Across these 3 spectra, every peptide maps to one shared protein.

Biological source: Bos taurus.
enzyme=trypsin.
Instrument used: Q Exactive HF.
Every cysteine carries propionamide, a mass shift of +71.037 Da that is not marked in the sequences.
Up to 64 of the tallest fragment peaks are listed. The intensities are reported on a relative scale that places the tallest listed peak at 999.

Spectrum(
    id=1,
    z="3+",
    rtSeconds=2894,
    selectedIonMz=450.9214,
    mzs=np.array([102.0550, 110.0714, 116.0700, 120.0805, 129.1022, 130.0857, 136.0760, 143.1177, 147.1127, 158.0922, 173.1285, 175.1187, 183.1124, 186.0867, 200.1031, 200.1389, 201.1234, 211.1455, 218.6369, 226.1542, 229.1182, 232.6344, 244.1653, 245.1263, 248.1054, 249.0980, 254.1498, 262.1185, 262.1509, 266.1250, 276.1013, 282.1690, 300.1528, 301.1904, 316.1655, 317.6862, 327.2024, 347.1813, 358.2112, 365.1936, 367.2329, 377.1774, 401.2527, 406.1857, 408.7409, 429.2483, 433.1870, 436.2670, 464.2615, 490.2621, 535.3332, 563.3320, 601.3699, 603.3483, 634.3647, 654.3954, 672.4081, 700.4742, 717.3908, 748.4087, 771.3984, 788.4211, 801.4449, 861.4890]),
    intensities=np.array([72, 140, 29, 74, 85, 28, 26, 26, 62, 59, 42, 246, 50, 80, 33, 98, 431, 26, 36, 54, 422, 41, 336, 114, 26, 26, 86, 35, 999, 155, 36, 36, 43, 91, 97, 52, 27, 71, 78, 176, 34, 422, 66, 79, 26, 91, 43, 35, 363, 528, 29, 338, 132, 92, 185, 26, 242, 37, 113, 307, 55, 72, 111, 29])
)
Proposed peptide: HQVVVANILDSR (high)
Matched peaks: Imm-H 110.0714, y1-NH3 158.0922, y1 175.1187, internal AN 186.0867, b4^2 232.6344, y2-NH3 245.1263, b2-NH3 249.0980, y2 262.1509, b2 266.1250, b5^2 282.1690, b6^2 317.6862, internal QVV 327.2024, b3-H2O 347.1813, b3 365.1936, y3 377.1774, a4 436.2670, b4 464.2615, y4 490.2621, a5 535.3332, b5 563.3320, y5 603.3483, b6 634.3647, y6 717.3908, b7 748.4087, y7-NH3 771.3984, y7 788.4211, b8 861.4890
Further peaks fit a co-eluting peptide: VEAPFIPK, 2+, precursor 450.76. Ions: y1 147.1127, b2 229.1182, y2 244.1653, b3 300.1528, y5 601.3699, y6 672.4081, y7 801.4449

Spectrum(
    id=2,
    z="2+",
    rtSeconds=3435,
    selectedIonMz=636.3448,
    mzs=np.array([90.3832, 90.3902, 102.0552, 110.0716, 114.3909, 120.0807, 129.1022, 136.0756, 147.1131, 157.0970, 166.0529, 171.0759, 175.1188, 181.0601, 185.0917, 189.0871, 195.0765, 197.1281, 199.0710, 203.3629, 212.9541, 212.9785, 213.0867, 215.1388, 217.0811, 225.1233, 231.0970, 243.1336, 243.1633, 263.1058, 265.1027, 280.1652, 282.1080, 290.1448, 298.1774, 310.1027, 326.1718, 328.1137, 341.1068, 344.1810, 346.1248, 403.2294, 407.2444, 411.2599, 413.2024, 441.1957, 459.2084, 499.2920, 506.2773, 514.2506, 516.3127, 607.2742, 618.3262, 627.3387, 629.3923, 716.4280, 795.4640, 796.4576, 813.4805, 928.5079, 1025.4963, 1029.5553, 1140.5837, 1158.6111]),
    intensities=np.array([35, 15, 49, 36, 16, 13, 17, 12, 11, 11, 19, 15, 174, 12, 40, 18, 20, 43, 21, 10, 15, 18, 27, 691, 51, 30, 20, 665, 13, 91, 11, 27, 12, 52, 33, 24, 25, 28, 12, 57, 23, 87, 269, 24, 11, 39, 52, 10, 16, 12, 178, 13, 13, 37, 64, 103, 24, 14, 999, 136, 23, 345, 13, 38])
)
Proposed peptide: LETDPSIIIDR (high)
Matched peaks: Imm-E 102.0552, internal PS-CO 157.0970, y1 175.1188, internal PS 185.0917, internal TD-CO 189.0871, internal TD-H2O 199.0710, internal DP 213.0867, a2 215.1388, internal TD 217.0811, b2-H2O 225.1233, internal ET 231.0970, b2 243.1336, internal PSI-H2O 280.1652, y2 290.1448, internal PSI 298.1774, b3-H2O 326.1718, internal ETD-H2O 328.1137, b3 344.1810, internal ETD 346.1248, y3 403.2294, y7^2 407.2444, internal PSII 411.2599, internal DPSI 413.2024, b4-H2O 441.1957, b4 459.2084, y4-NH3 499.2920, y9-H2O^2 506.2773, y4 516.3127, precursor-H2O^2 627.3387, y5 629.3923, y6 716.4280, y7-H2O 795.4640, y7-NH3 796.4576, y7 813.4805, y8 928.5079, y9 1029.5553, y10-H2O 1140.5837

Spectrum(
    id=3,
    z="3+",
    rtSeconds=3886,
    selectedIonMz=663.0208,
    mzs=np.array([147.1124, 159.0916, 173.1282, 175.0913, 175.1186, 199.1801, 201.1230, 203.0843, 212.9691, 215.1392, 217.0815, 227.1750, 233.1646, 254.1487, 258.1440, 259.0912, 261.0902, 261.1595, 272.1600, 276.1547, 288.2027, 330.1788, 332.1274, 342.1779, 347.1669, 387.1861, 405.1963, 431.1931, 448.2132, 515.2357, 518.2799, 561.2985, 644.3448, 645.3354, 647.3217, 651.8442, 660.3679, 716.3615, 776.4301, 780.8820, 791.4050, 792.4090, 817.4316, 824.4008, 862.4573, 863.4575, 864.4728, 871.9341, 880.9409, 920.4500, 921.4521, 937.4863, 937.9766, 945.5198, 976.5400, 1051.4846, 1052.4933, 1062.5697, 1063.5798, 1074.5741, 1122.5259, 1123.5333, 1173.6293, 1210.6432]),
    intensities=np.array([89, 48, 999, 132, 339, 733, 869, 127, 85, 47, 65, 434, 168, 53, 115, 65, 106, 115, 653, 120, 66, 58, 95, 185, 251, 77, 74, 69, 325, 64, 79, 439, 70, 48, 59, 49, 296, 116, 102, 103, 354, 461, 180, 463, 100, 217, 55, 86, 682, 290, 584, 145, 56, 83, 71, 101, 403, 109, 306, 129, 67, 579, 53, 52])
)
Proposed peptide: LLLSEEEVEKGIEIEEK (high)
Matched peaks: y1 147.1124, a2 199.1801, b2 227.1750, y2-H2O 258.1440, y2 276.1547, y3-H2O 387.1861, y3 405.1963, y4 518.2799, y5 647.3217, y11^2 651.8442, y12^2 716.3615, y13^2 780.8820, y7 817.4316, y14^2 824.4008, y15-H2O^2 871.9341, y15^2 880.9409, y16^2 937.4863, y8 945.5198, y9 1074.5741, y10 1173.6293

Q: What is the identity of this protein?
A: Phosphopantothenate--cysteine ligase (PPCS, A0A3S5ZP75).

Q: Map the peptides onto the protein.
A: LETDPSIIIDR (232-242), HQVVVANILDSR (252-263), LLLSEEEVEKGIEIEEK (278-294).

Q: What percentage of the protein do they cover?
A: The sequence coverage is 40 of 311 residues, equal to 13%.